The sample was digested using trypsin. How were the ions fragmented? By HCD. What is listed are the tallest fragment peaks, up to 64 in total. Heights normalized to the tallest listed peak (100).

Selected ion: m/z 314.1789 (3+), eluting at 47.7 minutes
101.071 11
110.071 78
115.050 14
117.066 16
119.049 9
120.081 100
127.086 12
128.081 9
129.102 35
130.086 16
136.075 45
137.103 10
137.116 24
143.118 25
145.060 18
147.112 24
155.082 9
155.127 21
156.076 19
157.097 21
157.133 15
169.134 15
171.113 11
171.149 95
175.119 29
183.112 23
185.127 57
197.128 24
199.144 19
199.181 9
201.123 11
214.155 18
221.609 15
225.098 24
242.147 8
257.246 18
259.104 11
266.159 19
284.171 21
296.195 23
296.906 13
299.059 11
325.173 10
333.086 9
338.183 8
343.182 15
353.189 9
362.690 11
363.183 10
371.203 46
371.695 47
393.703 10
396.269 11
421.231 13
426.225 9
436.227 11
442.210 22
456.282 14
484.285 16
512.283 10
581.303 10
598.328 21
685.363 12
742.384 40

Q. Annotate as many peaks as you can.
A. 171.149 is a2; 110.071 is immonium H; 371.695 is y7(2+); 371.203 is y3; 742.384 is y7; 129.102 is y1-H2O; 147.112 is y1; 598.328 is y5; 284.171 is y2; 266.159 is y2-H2O; 199.144 is b2; 484.285 is y4; 130.086 is y1-NH3; 343.182 is y6(2+); 421.231 is y8(2+); 685.363 is y6; 362.690 is y7-H2O(2+); 259.104 is internal GSN; 581.303 is y5-NH3; 363.183 is y7-NH3(2+); 353.189 is y3-H2O; 338.183 is internal ISH

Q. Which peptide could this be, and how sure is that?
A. VVGSNISHK (very strong)

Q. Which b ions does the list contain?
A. b2.